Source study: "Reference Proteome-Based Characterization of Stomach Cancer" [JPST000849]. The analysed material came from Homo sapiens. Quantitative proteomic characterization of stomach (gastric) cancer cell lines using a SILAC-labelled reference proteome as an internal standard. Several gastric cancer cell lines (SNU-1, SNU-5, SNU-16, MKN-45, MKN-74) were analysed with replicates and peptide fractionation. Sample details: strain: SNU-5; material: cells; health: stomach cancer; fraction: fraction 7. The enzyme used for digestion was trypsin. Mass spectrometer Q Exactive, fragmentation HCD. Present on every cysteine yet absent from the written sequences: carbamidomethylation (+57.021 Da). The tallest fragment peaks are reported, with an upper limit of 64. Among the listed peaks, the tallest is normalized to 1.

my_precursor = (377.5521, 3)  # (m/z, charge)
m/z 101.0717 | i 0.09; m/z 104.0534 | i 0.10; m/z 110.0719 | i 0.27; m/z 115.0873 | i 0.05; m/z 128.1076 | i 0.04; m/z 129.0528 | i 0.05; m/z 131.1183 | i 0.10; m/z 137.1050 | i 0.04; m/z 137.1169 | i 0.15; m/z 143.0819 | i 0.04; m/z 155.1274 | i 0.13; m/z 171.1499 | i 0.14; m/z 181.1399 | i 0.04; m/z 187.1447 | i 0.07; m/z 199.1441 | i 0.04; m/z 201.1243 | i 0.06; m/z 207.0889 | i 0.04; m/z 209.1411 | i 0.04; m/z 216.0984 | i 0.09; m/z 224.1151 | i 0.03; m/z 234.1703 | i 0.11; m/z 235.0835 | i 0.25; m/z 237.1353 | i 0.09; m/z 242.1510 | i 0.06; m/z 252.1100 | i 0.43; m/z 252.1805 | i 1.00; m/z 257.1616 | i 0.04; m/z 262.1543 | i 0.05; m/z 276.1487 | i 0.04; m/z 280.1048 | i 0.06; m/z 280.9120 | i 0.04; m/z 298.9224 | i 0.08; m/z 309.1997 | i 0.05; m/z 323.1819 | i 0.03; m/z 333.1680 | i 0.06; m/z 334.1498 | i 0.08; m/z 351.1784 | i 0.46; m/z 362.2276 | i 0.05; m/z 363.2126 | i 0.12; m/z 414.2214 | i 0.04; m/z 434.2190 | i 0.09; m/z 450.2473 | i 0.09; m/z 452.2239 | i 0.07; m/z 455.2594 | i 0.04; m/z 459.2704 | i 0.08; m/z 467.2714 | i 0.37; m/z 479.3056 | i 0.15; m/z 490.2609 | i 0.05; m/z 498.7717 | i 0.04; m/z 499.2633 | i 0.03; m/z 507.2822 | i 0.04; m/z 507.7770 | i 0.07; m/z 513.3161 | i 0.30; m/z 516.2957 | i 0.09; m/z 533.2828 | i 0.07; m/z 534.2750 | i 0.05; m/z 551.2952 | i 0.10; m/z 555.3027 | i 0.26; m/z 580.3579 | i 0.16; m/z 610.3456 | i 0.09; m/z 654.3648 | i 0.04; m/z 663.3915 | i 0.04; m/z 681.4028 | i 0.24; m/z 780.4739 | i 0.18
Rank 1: VNHVTLSQPK[Label:13C(6)15N(2)]
Estimated confidence: 99%
Modifications: a heavy SILAC label on K10; Theoretical neutral mass: 1129.6335 Da; Cleavages seen: 8 of 9; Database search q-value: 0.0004; From protein: Beta-2-microglobulin (B2M, P61769); Taxon: Homo sapiens; Neutral mass: 1129.634 Da; Stretches of unproven order: S7-Q8
Fragment ions:
155.1274 y1
252.1805 y2
467.2714 y4
580.3579 y5
681.4028 y6
780.4739 y7
459.2704 y8^2+
516.2957 y9^2+
351.1784 b3
450.2473 b4
551.2952 b5
276.1487 b5^2+
137.1169 y1-H2O
234.1703 y2-H2O
362.2276 y3-H2O
363.2126 y3-NH3
663.3915 y6-H2O
507.2822 y9-H2O^2+
507.7770 y9-NH3^2+
333.1680 b3-H2O
334.1498 b3-NH3
533.2828 b5-H2O
323.1819 a3
201.1243 int(VT)
209.1411 int(HV-CO)
216.0984 int(SQ)
224.1151 int(NH-CO)
237.1353 int(HV)
252.1100 int(NH)
452.2239 int(NHVT)
101.0717 imm. Q
110.0719 imm. H